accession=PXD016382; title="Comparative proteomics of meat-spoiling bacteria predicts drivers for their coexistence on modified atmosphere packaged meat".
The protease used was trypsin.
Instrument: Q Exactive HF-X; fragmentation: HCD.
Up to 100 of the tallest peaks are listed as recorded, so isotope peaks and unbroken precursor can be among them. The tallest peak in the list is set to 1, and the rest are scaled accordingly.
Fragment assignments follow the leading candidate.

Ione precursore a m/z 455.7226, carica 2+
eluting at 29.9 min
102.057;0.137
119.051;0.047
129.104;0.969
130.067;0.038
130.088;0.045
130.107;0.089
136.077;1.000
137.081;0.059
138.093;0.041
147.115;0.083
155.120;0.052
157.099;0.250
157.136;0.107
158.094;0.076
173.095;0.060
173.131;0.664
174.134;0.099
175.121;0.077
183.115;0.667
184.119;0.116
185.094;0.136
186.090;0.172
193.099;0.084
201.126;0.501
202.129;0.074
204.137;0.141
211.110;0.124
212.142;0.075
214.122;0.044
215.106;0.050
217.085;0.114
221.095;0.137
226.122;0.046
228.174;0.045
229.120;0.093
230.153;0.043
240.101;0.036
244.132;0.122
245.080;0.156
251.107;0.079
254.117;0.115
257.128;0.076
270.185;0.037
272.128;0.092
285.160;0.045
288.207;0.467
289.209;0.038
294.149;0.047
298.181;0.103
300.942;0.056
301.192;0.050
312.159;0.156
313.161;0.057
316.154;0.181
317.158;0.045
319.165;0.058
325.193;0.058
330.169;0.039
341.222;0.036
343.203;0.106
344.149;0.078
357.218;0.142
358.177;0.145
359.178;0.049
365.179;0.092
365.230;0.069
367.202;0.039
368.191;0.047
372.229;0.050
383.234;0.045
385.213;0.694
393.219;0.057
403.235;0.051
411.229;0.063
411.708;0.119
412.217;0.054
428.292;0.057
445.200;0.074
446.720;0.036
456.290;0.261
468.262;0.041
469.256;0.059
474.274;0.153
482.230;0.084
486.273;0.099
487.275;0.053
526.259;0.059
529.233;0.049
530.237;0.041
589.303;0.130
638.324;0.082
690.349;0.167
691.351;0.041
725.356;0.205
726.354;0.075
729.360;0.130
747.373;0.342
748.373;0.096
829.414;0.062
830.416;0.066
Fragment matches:
m/z 175.121: y1
m/z 288.207: y2
m/z 403.235: y3
m/z 474.274: y4
m/z 589.303: y5
m/z 690.349: y6
m/z 747.373: y7
m/z 221.095: b2
m/z 158.094: y1-NH3
m/z 729.360: y7-H2O
m/z 193.099: a2
m/z 294.149: a3
m/z 446.720: parent-H2O^2
m/z 136.077: Y immonium
m/z 137.081: Y immonium iso1
m/z 289.209: y2 iso1
m/z 691.351: y6 iso1
m/z 748.373: y7 iso1
Top candidate: YGTDADLR, very high
Modifications: none; Chemical formula: C38H59N11O15; Calculated monoisotopic mass: 909.4192 Da; Error: +12.5 ppm; Matched intensity: 24%; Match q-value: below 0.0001; Protein's organism: Leuconostoc gelidum; Precursor neutral mass: 909.431 Da